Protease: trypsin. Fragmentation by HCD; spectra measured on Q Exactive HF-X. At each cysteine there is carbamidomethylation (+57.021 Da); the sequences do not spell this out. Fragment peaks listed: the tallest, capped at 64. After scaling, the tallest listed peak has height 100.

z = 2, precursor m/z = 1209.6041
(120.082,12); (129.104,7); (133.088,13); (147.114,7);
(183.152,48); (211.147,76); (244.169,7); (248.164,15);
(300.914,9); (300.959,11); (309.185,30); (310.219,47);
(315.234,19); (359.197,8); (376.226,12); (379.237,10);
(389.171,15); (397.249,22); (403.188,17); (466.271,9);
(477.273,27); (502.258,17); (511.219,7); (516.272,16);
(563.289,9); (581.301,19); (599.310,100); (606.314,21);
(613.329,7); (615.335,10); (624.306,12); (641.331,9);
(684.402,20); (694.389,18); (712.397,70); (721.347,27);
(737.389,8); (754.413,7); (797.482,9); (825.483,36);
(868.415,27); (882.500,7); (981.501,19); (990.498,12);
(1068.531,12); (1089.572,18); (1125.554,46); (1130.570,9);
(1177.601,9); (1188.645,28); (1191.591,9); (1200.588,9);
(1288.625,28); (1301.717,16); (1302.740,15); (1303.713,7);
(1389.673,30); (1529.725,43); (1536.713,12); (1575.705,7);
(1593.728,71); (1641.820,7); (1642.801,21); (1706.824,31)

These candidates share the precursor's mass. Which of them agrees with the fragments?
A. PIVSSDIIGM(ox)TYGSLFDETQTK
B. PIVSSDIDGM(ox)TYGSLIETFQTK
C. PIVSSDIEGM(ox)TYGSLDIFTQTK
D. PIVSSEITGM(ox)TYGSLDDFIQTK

A, which is PIVSSDIIGM(ox)TYGSLFDETQTK.

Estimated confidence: secure
Annotated peaks: y_1 (147.114); y_2 (248.164); y_3 (376.226); y_4 (477.273); y_5 (606.314); y_6 (721.347); y_7 (868.415); y_8 (981.501); y_9 (1068.531); y_10 (1125.554); y_11 (1288.625); y_12 (1389.673); y_13 (1536.713); y_14 (1593.728); y_15 (1706.824); b_2 (211.147); b_3 (310.219); b_4 (397.249); b_6 (599.310); b_7 (712.397); b_8 (825.483); b_9 (882.500); y_1-H2O (129.104); y_3-NH3 (359.197); y_14-CH4SO (1529.725); y_14-H2O (1575.705); b_4-H2O (379.237); b_5-H2O (466.271); b_6-H2O (581.301); b_7-H2O (694.389); a_2 (183.152); a_7 (684.402); a_8 (797.482); prec-CH4SO^2+ (1177.601); prec-H2O^2+ (1200.588); int(VSSD) (389.171); int(SSDI) (403.188); Imm-F (120.082)